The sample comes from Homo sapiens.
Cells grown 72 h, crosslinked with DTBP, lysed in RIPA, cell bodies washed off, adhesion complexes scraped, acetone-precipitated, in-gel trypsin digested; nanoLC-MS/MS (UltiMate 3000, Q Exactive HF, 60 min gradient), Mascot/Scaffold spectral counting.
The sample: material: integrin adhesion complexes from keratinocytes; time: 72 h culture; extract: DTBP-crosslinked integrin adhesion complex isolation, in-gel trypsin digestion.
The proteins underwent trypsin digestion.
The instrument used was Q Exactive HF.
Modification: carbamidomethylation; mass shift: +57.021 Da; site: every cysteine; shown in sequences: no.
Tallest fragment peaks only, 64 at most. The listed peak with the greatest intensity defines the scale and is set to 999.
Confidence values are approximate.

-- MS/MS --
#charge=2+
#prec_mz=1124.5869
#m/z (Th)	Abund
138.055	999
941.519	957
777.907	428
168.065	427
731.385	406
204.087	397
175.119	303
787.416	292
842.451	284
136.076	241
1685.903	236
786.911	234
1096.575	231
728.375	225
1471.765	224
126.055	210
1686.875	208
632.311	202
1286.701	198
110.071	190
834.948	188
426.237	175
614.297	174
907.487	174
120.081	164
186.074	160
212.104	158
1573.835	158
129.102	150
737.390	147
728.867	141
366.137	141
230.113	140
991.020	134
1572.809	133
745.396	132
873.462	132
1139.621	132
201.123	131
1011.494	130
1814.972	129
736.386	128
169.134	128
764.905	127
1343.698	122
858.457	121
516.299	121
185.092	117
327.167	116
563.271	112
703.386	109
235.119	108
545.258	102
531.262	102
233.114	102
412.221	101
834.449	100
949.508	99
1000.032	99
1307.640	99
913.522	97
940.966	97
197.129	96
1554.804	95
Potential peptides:
1. VPTQPHAPIPTFGQTIQTTVD (confidence 99%)
Monoisotopic mass: 2247.1535 Da
Backbone bonds with an ion: 12 of 20
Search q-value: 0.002
Protein: Laminin subunit alpha-3 (LAMA3, Q16787)
Neutral mass: 2247.159 Da
Specificity: one end was not made by the enzyme
Order not fixed by the main ion series: V1-P2, T3-Q4, P5-A7, P8-I9, P10-T11, V20-D21
Marked peaks: [(110.071, "immonium H"), (120.081, "immonium F"), (169.134, "a2"), (197.129, "b2"), (201.123, "internal TV"), (212.104, "internal TQ-H2O"), (230.113, "internal TQ"), (233.114, "y2"), (235.119, "internal PH"), (327.167, "internal PTQ"), (426.237, "b4"), (545.258, "y5-H2O"), (563.271, "y5"), (632.311, "internal PTQPHA"), (703.386, "a7"), (731.385, "b7"), (736.386, "b14++"), (777.907, "b15-H2O++"), (786.911, "b15++"), (787.416, "b15++ M+1"), (834.449, "b16-H2O++"), (834.948, "b16-NH3++"), (907.487, "b17++"), (913.522, "a9"), (941.519, "b9"), (949.508, "b18-NH3++"), (1000.032, "b19-NH3++"), (1139.621, "b11"), (1286.701, "b12"), (1307.640, "y12"), (1343.698, "b13"), (1471.765, "b14"), (1554.804, "b15-H2O"), (1572.809, "b15"), (1685.903, "b16")]